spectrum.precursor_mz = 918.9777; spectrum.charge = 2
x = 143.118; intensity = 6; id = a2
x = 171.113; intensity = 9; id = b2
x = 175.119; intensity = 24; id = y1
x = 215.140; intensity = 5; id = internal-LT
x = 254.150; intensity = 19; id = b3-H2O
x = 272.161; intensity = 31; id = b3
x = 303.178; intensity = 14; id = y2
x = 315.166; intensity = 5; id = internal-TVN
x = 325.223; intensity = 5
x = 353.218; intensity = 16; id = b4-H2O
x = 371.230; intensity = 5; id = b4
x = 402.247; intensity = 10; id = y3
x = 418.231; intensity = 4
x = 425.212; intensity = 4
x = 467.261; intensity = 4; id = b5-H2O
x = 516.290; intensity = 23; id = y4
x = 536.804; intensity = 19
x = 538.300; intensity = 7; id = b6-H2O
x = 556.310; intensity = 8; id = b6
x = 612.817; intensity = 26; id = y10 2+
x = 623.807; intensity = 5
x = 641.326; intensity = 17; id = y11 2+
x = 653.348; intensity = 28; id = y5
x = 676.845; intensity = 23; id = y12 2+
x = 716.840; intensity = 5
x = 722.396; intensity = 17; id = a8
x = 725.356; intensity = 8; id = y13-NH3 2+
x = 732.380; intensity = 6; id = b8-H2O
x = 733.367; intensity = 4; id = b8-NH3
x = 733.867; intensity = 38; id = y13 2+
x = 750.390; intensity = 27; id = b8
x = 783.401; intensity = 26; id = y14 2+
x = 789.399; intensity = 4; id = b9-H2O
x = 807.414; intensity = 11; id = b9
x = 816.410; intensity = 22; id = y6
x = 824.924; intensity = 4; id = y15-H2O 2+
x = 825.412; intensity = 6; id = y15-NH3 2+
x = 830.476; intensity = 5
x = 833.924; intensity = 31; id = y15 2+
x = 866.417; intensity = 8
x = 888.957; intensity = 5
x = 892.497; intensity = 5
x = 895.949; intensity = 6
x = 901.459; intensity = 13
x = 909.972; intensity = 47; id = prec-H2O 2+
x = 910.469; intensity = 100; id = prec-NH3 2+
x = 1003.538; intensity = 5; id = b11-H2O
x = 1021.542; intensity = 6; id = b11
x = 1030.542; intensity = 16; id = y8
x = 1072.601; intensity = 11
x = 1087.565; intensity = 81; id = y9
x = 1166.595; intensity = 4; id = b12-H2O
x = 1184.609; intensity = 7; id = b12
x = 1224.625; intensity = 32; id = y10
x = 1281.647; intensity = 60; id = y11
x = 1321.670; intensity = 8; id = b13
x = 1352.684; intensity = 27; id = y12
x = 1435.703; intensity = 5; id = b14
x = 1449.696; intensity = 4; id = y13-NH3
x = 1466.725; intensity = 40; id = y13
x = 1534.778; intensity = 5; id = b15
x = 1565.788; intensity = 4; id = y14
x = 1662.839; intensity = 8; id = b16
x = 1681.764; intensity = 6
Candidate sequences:
* GLTVNAGHGLTYHNVQR: 99%
Chemical formula: C79H125N27O24 | Theoretical neutral mass: 1835.9391 Da | Precursor mass error: +1.0 ppm | Intensity explained: 90% | Bond coverage: 14 of 16 | Protein's organism: Photorhabdus laumondii | Precursor neutral mass: 1835.941 Da

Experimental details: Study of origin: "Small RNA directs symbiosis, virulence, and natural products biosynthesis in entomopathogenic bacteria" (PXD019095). Sample from Photorhabdus laumondii. Peptides were produced with trypsin as the protease. Instrument for these spectra: Q Exactive.